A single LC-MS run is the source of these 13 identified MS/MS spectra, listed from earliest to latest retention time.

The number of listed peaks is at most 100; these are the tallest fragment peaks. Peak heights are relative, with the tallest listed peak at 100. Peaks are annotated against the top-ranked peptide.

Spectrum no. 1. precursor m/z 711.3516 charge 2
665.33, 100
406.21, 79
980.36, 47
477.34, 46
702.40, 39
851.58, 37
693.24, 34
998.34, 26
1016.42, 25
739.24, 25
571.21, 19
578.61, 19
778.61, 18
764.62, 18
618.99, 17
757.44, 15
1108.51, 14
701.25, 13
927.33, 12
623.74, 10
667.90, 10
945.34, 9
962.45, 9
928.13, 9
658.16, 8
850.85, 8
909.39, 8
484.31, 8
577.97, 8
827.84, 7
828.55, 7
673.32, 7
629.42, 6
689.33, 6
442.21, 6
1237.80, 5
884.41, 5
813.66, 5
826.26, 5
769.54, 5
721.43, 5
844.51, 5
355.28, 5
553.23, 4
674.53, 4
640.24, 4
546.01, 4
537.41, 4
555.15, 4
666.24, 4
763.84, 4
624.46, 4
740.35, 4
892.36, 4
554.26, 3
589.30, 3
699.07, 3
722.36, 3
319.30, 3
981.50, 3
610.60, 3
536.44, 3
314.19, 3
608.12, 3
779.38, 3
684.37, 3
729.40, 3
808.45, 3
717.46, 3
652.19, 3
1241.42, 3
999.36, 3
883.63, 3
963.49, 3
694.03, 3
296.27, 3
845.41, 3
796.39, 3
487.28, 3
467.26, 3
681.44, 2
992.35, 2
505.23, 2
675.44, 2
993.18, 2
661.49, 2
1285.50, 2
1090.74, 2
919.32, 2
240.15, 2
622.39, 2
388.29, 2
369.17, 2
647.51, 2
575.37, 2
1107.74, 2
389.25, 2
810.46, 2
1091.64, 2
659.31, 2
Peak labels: y3 +PQR[Label:13C(6)] 406.21; y4 +A 477.34; y6 +ST 665.33; y7 +V 764.62; y8 +S 851.58; y9 +E 980.36; y10 +Q 1108.51; y12++ +PE 667.90; b3 +SPE 314.19; b4 +Q 442.21; b5 +E 571.21; b6 +S 658.16; b7 +V 757.44; b9 +ST 945.34; b10 +A 1016.42; b12 +PQ 1241.42; y3-H2O 388.29; y9-H2O 962.45; b5-H2O 553.23; b6-H2O 640.24; b7-H2O 739.24; b8-H2O 826.26; b9-H2O 927.33; b10-H2O 998.34; precursor-H2O++ 702.40; b6 13C 659.31; y6 13C 666.24; y9 13C 981.50
First choice: SPEQESVSTAPQR[Label:13C(6)]
Est. probability: 99%
Competing matches: -
Modifications: a heavy SILAC label on R13
Calculated monoisotopic mass: 1420.6890 Da
Precursor error: -0.2 ppm
Share of listed intensity explained: 62%
Neutral mass: 1420.689 Da

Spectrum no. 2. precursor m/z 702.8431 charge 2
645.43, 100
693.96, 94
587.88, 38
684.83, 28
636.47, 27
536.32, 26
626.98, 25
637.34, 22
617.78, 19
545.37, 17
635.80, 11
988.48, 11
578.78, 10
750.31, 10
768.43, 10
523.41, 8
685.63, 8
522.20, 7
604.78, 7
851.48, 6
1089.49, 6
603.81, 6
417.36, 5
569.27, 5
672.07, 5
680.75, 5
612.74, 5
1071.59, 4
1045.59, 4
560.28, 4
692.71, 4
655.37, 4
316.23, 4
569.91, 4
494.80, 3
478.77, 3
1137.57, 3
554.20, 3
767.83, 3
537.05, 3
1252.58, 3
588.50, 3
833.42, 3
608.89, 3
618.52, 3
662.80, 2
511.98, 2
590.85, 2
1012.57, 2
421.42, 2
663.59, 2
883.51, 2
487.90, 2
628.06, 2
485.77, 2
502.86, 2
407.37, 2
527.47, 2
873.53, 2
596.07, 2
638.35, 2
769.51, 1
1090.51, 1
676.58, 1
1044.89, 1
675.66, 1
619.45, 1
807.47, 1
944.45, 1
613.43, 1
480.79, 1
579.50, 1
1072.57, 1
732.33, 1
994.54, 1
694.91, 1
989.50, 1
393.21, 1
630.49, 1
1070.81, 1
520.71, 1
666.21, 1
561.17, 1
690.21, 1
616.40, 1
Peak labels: y2 +YK[Label:13C(6)] 316.23; y3 +T 417.36; y4 +H 554.20; y5 +T 655.37; y6 +I 768.43; y8 +ED 1012.57; y9++ +R[Label:13C(6)] 587.88; y10++ +D 645.43; b4 522.20; b6 +DI 750.31; b7 +T 851.48; b8 +H 988.48; b9 +T 1089.49; b9++ 545.37; b10 +Y 1252.58; b10++ 626.98; y4-H2O 536.32; y9-H2O++ 578.78; y10-H2O++ 636.47; b7-H2O 833.42; b9-H2O 1071.59; b10-H2O++ 617.78; precursor-H2O++ 693.96; y6 13C 769.51; b8 13C 989.50; b9 13C 1090.51
First choice: DDR[Label:13C(6)]EDITHTYK[Label:13C(6)]
Est. probability: 99%
Competing matches: -
Modifications: a heavy SILAC label on R3 and a heavy SILAC label on K11
Calculated monoisotopic mass: 1403.6720 Da
Precursor error: -0.2 ppm
Share of listed intensity explained: 68%
Neutral mass: 1403.672 Da

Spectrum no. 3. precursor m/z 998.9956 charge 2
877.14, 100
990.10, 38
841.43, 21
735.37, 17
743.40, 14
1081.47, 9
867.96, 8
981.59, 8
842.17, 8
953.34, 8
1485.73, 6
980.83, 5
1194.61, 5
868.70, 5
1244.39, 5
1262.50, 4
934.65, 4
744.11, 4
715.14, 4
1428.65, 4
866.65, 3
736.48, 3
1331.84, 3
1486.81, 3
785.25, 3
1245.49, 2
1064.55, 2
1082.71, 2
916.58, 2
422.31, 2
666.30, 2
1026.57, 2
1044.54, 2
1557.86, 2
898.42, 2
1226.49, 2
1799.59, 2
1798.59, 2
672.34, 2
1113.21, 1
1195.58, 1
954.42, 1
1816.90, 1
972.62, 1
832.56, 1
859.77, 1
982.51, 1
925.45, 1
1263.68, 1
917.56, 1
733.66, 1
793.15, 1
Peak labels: y3 +QIR[Label:13C(6)] 422.31; y6 +PSE 735.37; y8 +SM 953.34; y9 +Q 1081.47; y10 +L 1194.61; y13 +GPH 1485.73; y13++ 743.40; y15++ +PV 841.43; y16++ +A 877.14; y17++ +D 934.65; b7 666.30; b9 +HL 916.58; b10 +Q 1044.54; b12 +SM 1262.50; b17 1816.90; y9-NH3 1064.55; y16-H2O++ 867.96; b8-H2O 785.25; b9-H2O 898.42; b12-H2O 1244.39; precursor-H2O++ 990.10; y6 13C 736.48; b9 13C 917.56; y8 13C 954.42; y10 13C 1195.58; b12 13C 1263.68; y13 13C 1486.81
First choice: EDAPVGPHLQSMPSEQIR[Label:13C(6)]
Est. probability: 99%
Competing matches: -
Modifications: a heavy SILAC label on R18
Calculated monoisotopic mass: 1995.9780 Da
Precursor error: -0.7 ppm
Share of listed intensity explained: 80%
Neutral mass: 1995.977 Da

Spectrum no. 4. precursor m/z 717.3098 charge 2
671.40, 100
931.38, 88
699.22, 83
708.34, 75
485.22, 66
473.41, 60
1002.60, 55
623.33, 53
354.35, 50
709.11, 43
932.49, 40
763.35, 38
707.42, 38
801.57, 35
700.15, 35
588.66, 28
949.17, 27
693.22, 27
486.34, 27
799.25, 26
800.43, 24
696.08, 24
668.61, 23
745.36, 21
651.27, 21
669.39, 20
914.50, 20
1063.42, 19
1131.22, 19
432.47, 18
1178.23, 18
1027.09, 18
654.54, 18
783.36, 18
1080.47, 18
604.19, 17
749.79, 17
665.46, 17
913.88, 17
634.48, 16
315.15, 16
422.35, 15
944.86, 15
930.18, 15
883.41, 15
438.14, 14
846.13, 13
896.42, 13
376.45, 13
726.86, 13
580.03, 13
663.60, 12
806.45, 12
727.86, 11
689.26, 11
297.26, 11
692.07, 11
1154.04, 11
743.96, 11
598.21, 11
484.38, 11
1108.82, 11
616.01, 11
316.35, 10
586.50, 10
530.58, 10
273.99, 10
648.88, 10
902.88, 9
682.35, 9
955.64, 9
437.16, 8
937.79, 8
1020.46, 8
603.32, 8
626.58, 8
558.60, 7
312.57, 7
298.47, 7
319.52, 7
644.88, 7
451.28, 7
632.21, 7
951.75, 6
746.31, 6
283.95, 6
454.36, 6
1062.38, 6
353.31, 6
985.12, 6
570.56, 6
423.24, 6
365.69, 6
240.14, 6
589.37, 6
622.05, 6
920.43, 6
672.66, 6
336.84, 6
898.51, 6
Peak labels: y2 +SK[Label:13C(6)] 240.14; y3 +N 354.35; y4 +M 485.22; y5 +W 671.40; y7 +ME 931.38; y8 +A 1002.60; y10++ +NE 623.33; b6 634.48; b7 +E 763.35; b9 +WM 1080.47; y6-NH3 783.36; b7-H2O 745.36; b9-H2O 1062.38; b9-NH3 1063.42; precursor-H2O++ 708.34; y7 13C 932.49
First choice: STNEAMEWMNSK[Label:13C(6)]
Est. probability: 99%
Competing matches: -
Modifications: a heavy SILAC label on K12
Calculated monoisotopic mass: 1432.6058 Da
Precursor error: -0.5 ppm
Share of listed intensity explained: 35%
Neutral mass: 1432.605 Da

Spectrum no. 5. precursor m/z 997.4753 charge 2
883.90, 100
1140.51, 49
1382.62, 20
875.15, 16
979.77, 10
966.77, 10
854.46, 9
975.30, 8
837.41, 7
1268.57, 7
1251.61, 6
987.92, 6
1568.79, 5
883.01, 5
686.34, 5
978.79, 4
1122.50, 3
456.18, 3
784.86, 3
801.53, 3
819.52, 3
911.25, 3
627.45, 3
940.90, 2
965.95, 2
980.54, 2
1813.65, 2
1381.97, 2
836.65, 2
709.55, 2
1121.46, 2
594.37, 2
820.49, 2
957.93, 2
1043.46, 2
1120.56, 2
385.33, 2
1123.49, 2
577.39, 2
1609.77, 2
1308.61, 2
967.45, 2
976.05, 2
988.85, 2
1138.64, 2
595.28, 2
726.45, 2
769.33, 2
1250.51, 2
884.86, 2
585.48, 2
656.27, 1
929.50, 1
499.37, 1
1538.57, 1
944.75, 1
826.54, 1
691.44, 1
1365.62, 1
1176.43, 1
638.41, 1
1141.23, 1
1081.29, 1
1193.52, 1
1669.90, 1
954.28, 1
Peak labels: y4 456.18; y6 +TE 686.34; y7 +D 801.53; y10 +PNQ 1140.51; y11 +Q 1268.57; y12 +N 1382.62; y13 +W 1568.79; y13++ 784.86; y15++ +PT 883.90; y16++ +N 940.90; b7 854.46; b10 +PNQ 1193.52; b11 +D 1308.61; b16 1813.65; y10-H2O 1122.50; y11-NH3 1251.61; y15-H2O++ 875.15; b7-NH3 837.41
First choice: LNPTWNQPNQDTEAGFR[Label:13C(6)]
Est. probability: 99%
Competing matches: -
Modifications: a heavy SILAC label on R17
Calculated monoisotopic mass: 1992.9385 Da
Precursor error: -1.2 ppm
Share of listed intensity explained: 68%
Neutral mass: 1992.936 Da

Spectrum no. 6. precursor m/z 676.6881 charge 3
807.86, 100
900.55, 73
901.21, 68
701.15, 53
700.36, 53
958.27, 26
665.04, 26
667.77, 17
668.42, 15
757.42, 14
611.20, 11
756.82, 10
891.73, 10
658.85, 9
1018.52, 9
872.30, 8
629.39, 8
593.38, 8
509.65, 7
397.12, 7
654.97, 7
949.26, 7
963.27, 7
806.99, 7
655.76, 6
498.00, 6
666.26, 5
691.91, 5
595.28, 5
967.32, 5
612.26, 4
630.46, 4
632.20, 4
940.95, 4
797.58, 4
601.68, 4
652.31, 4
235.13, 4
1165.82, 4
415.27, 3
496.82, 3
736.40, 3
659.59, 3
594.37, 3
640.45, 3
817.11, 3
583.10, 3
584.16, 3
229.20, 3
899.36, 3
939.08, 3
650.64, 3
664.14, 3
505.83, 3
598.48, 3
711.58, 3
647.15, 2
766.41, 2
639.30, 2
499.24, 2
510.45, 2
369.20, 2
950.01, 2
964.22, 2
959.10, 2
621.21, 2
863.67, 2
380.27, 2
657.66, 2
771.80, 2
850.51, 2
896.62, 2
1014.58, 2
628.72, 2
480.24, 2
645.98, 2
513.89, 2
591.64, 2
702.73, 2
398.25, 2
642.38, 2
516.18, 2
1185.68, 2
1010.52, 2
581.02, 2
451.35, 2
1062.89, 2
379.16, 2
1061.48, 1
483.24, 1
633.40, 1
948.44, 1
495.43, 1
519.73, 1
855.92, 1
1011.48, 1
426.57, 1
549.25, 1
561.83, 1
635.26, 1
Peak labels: y6 736.40; y9 +PAN 1018.52; y10 +F 1165.82; y12++ +PH 700.36; y13++ +I 756.82; y14++ +T 807.86; y16++ +GE 900.55; y17++ +D 958.27; b2 +LD 229.20; b4 +GE 415.27; b6 +TI 629.39; b9++ +PHF 505.83; y16-H2O++ 891.73; b4-H2O 397.12; b6-H2O 611.20; b4-H2O 13C 398.25; b6-H2O 13C 612.26
First choice: LDGETIPHFPANQEVLNK[Label:13C(6)]
Est. probability: 99%
Competing matches: -
Modifications: a heavy SILAC label on K18
Calculated monoisotopic mass: 2027.0419 Da
Precursor error: +0.3 ppm
Share of listed intensity explained: 44%
Neutral mass: 2027.042 Da

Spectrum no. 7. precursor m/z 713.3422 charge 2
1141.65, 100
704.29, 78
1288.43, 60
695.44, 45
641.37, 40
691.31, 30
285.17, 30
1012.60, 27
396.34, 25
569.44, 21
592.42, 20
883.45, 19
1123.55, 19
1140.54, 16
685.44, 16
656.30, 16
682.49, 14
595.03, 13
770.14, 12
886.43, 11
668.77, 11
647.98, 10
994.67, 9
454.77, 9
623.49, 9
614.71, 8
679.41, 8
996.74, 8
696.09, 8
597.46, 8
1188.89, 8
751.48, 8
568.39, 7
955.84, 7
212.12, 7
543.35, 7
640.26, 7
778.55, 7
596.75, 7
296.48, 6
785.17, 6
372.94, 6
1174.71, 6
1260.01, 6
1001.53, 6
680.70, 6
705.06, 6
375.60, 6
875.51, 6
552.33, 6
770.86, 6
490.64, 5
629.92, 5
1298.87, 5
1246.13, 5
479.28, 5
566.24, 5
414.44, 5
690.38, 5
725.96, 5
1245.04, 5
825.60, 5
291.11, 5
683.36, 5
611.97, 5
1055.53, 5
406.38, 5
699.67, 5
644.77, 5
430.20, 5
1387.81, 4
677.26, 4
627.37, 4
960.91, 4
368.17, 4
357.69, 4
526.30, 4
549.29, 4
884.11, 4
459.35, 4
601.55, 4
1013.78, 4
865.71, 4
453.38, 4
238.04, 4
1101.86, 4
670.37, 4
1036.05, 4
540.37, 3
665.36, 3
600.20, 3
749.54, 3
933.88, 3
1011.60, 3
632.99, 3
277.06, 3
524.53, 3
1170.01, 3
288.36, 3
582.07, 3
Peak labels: y4 540.37; y5 +T 641.37; y7 +LE 883.45; y8 +E 1012.60; y9 +E 1141.65; y10 +F 1288.43; b2 +HF 285.17; b4 +EE 543.35; b5 +L 656.30; b7 +ET 886.43; y9-H2O 1123.55; b3-H2O 396.34; precursor-H2O++ 704.29; y8 13C 1013.78
First choice: HFEELETIMDR[Label:13C(6)]
Est. probability: 99%
Competing matches: -
Modifications: a heavy SILAC label on R11
Calculated monoisotopic mass: 1424.6701 Da
Precursor error: -0.2 ppm
Share of listed intensity explained: 42%
Neutral mass: 1424.670 Da

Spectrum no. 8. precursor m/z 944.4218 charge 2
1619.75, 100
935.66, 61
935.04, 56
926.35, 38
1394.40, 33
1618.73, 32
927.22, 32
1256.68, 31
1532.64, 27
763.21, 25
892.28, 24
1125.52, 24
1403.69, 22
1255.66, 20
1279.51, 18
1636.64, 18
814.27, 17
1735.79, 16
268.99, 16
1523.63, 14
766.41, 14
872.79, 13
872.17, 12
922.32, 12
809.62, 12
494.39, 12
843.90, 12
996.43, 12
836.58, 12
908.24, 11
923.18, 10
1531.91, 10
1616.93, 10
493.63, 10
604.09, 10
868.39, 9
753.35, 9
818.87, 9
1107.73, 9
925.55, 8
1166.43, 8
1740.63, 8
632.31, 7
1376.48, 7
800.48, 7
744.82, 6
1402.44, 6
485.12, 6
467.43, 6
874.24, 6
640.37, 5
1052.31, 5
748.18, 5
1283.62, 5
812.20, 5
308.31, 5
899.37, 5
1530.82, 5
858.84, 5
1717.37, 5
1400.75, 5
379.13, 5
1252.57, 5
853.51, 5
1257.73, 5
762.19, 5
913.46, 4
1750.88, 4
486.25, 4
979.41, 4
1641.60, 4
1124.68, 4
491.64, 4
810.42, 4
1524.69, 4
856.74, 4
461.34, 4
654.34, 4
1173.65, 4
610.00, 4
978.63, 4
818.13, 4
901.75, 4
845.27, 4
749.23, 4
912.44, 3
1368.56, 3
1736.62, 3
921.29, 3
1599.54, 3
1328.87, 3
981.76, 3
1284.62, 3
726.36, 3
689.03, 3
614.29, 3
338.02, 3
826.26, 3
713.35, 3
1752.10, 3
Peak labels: y4 494.39; y7 +NLD 836.58; y8 +C[Carbamidomethyl] 996.43; y9 +E 1125.52; y10 +M 1256.68; y11 +F 1403.69; y12 +E 1532.64; y13 +S 1619.75; y14 +M 1750.88; b2 +HM 268.99; b4 +SE 485.12; b5 +F 632.31; b6 +M 763.21; b7 +E 892.28; b8 +C[Carbamidomethyl] 1052.31; b9 +N 1166.43; b10 +L 1279.51; b11 +D 1394.40; b12 +E 1523.63; b13 +L 1636.64; b13++ 818.87; b14 +V 1735.79; b14++ 868.39; y8-H2O 978.63; y8-NH3 979.41; b3-H2O 338.02; b5-H2O 614.29; b7-H2O 874.24; b11-H2O 1376.48; b13-H2O 1618.73; a5 604.09; precursor-H2O++ 935.66; y10 13C 1257.73; b12 13C 1524.69; b14 13C 1736.62
First choice: HMSEFMEC[Carbamidomethyl]NLDELVK[Label:13C(6)]
Est. probability: 99%
Competing matches: -
Modifications: carbamidomethylation on C8 and a heavy SILAC label on K15
Calculated monoisotopic mass: 1886.8308 Da
Precursor error: -0.9 ppm
Share of listed intensity explained: 54%
Neutral mass: 1886.829 Da

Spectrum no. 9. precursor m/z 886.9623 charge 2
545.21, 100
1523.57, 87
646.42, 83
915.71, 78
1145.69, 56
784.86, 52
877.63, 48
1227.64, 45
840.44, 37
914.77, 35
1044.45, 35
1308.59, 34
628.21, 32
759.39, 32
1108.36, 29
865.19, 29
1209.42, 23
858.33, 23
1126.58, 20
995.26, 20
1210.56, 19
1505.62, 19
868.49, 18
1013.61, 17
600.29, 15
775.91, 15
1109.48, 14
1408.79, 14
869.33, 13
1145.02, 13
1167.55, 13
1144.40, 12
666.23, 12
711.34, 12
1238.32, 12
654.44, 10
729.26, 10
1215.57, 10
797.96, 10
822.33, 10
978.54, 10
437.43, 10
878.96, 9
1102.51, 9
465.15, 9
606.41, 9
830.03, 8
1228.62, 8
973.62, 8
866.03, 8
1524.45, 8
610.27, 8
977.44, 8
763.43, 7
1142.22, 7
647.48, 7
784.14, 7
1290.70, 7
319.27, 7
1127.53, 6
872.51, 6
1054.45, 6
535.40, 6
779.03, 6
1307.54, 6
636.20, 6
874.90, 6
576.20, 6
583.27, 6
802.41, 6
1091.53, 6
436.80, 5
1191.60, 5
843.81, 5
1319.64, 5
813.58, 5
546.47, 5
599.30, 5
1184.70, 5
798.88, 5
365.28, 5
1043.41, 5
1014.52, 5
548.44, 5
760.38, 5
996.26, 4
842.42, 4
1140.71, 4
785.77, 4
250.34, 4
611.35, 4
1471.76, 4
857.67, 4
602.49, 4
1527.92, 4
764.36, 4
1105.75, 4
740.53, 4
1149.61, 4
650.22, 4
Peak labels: y3 +DPK[Label:13C(6)] 365.28; y5 +GL 535.40; y6 +A 606.41; y9 +PVI 915.71; y10 +E 1044.45; y11 +T 1145.69; y12 +Y 1308.59; y13 +Y 1471.76; y14++ +P 784.86; y15++ +G 813.58; b4 465.15; b5 +Y 628.21; b6 +T 729.26; b7 +E 858.33; b9 +PV 1054.45; b10 +I 1167.55; b11 +A 1238.32; b13 +GL 1408.79; b14 +D 1523.57; y12-H2O 1290.70; y14-H2O++ 775.91; b5-H2O 610.27; b6-H2O 711.34; b7-H2O 840.44; b10-H2O 1149.61; b14-H2O 1505.62; a5 600.29; precursor-H2O++ 877.63; b14 13C 1524.45
First choice: FGPYYTEPVIAGLDPK[Label:13C(6)]
Est. probability: 99%
Competing matches: -
Modifications: a heavy SILAC label on K16
Calculated monoisotopic mass: 1771.9128 Da
Precursor error: -1.6 ppm
Share of listed intensity explained: 43%
Neutral mass: 1771.910 Da

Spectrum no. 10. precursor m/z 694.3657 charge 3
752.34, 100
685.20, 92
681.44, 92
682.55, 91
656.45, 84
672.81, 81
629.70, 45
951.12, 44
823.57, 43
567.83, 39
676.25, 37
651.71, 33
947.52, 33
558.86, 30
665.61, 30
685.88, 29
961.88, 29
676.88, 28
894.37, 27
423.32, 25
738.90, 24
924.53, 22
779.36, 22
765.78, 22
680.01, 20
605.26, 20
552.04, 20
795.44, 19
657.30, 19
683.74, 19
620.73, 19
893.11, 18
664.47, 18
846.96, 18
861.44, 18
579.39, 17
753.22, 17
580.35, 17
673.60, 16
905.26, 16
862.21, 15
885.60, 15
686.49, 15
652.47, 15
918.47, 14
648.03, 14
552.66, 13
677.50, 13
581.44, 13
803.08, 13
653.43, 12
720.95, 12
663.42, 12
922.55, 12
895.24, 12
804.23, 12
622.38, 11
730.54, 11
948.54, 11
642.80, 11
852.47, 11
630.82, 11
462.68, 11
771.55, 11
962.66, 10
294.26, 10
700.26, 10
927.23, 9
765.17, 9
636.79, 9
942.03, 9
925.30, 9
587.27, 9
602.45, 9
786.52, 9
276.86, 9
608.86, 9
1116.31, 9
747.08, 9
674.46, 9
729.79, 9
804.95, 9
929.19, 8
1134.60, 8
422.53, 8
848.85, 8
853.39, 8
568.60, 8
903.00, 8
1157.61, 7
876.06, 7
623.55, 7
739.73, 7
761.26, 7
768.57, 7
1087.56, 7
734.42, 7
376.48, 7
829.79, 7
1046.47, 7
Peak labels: y2 +LR[Label:13C(6)] 294.26; y3 +E 423.32; y4++ +E 276.86; y5 +E 681.44; y6 +A 752.34; y7 +A 823.57; y8 +T 924.53; y10 +PL 1134.60; y10++ 567.83; y12++ +PA 651.71; y14++ +SS 738.90; y15++ +Q 803.08; y17++ +LS 903.00; b7 779.36; b9 +PA 947.52; b11 +PL 1157.61; b11++ 579.39; b12++ +T 629.70; b13++ +A 665.61; b18++ 951.12; y5-H2O 663.42; y6-H2O 734.42; b13-H2O++ 656.45; y6 13C 753.22; b9 13C 948.54
First choice: YLLSQSSPAPLTAAEEELR[Label:13C(6)]
Est. probability: 99%
Competing matches: -
Modifications: a heavy SILAC label on R19
Calculated monoisotopic mass: 2080.0784 Da
Precursor error: -1.5 ppm
Share of listed intensity explained: 38%
Neutral mass: 2080.075 Da

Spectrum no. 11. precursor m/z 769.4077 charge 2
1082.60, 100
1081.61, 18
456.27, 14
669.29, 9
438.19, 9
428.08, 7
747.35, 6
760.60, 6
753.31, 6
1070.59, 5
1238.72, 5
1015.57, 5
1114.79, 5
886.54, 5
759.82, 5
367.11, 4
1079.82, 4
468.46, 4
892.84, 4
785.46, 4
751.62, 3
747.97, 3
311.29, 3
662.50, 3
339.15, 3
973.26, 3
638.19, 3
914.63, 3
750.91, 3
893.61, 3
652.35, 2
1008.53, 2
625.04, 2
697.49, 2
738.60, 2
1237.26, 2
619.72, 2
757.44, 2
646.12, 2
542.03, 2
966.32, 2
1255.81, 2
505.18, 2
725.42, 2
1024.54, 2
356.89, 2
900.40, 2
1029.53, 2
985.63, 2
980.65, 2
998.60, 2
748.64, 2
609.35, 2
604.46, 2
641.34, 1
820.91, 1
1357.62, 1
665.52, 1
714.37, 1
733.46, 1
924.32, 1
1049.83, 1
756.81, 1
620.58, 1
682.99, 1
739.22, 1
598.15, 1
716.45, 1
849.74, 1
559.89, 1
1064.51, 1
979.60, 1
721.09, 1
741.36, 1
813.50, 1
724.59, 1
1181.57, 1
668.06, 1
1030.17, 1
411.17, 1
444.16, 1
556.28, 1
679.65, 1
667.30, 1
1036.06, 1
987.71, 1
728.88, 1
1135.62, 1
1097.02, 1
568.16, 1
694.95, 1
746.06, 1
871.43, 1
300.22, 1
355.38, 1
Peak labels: y6 785.46; y7 +E 914.63; y9 +PA 1082.60; y12++ +VGV 669.29; b5 456.27; b8 +PAE 753.31; b11 +FGI 1070.59; b4-H2O 339.15; b5-H2O 438.19; precursor-H2O++ 760.60
First choice: AEVGVPAEFGIWTR[Label:13C(6)]
Est. probability: 99%
Competing matches: -
Modifications: a heavy SILAC label on R14
Calculated monoisotopic mass: 1536.8032 Da
Precursor error: -1.5 ppm
Share of listed intensity explained: 45%
Neutral mass: 1536.801 Da

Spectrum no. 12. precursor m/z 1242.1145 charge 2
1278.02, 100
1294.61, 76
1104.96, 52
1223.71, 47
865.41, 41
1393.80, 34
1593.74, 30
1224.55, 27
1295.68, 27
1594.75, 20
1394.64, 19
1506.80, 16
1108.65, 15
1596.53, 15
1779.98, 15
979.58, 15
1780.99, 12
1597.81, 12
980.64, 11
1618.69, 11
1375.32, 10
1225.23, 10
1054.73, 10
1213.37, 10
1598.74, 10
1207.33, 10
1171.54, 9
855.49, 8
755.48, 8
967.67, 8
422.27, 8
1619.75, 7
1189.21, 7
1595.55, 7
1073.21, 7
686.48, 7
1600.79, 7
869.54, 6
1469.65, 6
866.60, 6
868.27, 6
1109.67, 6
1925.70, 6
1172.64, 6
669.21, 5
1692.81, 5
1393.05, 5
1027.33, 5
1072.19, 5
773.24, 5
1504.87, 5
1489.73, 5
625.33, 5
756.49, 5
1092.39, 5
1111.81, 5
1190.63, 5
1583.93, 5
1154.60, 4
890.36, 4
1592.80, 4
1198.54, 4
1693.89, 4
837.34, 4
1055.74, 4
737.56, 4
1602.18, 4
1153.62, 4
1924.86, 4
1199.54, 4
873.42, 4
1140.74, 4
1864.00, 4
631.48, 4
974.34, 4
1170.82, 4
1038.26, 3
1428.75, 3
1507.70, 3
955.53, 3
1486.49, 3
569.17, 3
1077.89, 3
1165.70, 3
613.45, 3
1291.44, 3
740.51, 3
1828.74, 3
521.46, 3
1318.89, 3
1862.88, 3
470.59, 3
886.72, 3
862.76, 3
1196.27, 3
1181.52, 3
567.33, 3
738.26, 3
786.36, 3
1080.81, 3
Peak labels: y4 422.27; y8 865.41; y9 +N 979.58; y10 +E 1108.65; y11 +D 1223.71; y12 +A 1294.61; y13 +V 1393.80; y14 +L 1506.80; y15 +S 1593.74; y16 +V 1692.81; y17 +S 1779.98; b10 890.36; b16 1504.87; b17 +N 1618.69; b19 +PF 1862.88; y14-NH3 1489.73; y21-H2O++ 1054.73; b9-H2O 773.24; b10-NH3 873.42; b13-H2O 1171.54; b17-H2O 1600.79; y8 13C 866.60; y9 13C 980.64; y10 13C 1109.67; y11 13C 1224.55; y12 13C 1295.68; y13 13C 1394.64; y14 13C 1507.70; y15 13C 1594.75; b17 13C 1619.75; y16 13C 1693.89; y17 13C 1780.99; b19 13C 1864.00
First choice: VSNGAGSMSVSLVADENPFAQGALR[Label:13C(6)]
Est. probability: 99%
Competing matches: -
Modifications: a heavy SILAC label on R25
Calculated monoisotopic mass: 2482.2218 Da
Precursor error: -2.9 ppm
Share of listed intensity explained: 51%
Neutral mass: 2482.214 Da

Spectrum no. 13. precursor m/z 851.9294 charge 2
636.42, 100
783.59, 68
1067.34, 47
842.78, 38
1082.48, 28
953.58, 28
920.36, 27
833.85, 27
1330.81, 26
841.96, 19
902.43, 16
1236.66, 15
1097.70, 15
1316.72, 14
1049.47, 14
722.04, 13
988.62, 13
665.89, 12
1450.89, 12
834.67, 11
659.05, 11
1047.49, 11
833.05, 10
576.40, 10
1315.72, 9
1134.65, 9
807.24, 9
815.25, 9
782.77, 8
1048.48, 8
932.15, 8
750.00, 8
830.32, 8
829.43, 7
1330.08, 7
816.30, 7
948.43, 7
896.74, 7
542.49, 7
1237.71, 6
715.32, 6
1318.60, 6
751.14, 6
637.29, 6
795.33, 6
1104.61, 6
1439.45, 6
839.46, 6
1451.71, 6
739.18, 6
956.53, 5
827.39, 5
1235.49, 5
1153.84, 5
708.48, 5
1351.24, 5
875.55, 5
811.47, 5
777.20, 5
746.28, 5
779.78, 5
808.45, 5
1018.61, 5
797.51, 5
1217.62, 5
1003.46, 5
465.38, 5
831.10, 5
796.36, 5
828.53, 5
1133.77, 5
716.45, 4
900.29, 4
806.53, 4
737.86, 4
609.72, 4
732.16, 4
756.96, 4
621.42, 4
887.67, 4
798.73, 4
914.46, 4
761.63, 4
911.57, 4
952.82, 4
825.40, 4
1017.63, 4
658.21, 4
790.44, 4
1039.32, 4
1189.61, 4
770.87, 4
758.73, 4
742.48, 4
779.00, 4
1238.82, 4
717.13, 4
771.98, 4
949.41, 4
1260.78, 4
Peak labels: y6 636.42; y7 +F 783.59; y9 +GL 953.58; y10 +E 1082.48; y13++ +C[Carbamidomethyl]SL 722.04; b5 621.42; b7 +EG 807.24; b8 +L 920.36; b9 +F 1067.34; b11 +PA 1235.49; b8-H2O 902.43; b9-H2O 1049.47; b11-H2O 1217.62; precursor-H2O++ 842.78; y6 13C 637.29
First choice: LFC[Carbamidomethyl]SLEGLFPASEAR[Label:13C(6)]
Est. probability: 99%
Competing matches: -
Modifications: carbamidomethylation on C3 and a heavy SILAC label on R15
Calculated monoisotopic mass: 1701.8492 Da
Precursor error: -2.9 ppm
Share of listed intensity explained: 41%
Neutral mass: 1701.844 Da

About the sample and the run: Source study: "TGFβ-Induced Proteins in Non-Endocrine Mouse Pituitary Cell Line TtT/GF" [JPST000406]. The origin of the sample is Mus musculus. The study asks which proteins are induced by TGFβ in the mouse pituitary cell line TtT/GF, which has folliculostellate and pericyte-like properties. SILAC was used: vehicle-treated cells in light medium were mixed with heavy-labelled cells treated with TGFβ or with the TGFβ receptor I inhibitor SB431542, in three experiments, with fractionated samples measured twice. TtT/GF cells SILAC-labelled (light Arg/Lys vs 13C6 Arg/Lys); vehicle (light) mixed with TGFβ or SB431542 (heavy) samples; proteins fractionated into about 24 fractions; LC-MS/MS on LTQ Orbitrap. Recorded for this sample: strain: TtT/GF; material: cultured cells; silac mix: vehicle (light) and SB431542 TGFβ receptor I inhibitor (heavy); fraction: fraction 3. Digest: trypsin. The experiment used LTQ Orbitrap as its mass spectrometer. Fragment masses are of low resolution, good to about 0.5 m/z.